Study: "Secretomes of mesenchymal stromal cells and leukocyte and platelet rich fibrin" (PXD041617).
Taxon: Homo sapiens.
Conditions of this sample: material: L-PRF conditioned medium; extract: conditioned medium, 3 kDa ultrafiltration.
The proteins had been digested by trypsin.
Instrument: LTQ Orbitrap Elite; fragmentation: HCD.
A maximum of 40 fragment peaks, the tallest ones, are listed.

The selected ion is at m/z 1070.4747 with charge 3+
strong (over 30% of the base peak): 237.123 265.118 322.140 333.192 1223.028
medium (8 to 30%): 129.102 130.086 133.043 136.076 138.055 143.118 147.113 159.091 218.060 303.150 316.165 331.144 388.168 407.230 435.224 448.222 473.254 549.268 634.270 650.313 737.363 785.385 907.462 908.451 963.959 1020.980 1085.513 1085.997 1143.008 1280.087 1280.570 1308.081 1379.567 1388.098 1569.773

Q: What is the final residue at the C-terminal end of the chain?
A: That is lysine (K).

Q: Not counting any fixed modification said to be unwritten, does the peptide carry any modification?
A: Yes, the peptide carries carbamidomethylation on C5 and carbamidomethylation on C8.

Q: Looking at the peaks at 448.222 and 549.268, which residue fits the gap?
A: A residue mass of 101.048, that of threonine (T), matches the observed gap of 101.046.

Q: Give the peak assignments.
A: y(1) (147.113) | y(2) (333.192) | y(3) (448.222) | y(4) (549.268) | y(5) (650.313) | y(8) (907.462) | y(13) (1569.773) | y(13)^2+ (785.385) | y(17)^2+ (963.959) | y(18)^2+ (1020.980) | y(19)^2+ (1085.513) | y(20)^2+ (1143.008) | y(21)^2+ (1223.028) | y(23)^2+ (1308.081) | y(24)^2+ (1388.098) | b(2) (265.118) | b(3) (322.140) | b(4) (435.224) | y(1)-H2O (129.102) | y(1)-NH3 (130.086) | y(2)-NH3 (316.165) | y(24)-NH3^2+ (1379.567) | b(6)-H2O (634.270) | a(2) (237.123) | a(4) (407.230) | internal C[+57.0215]G (218.060) | internal GLC[+57.0215] (331.144) | internal GLC[+57.0215]G (388.168) | immonium C(cam) (133.043) | immonium Y (136.076) | immonium W (159.091)

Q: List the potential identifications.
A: TYGLC[+57.0215]GIC[+57.0215]DENGANDFMLRDGTVTTDWK
Probability correct: 0.99

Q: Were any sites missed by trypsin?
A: Missed after R19; count 1.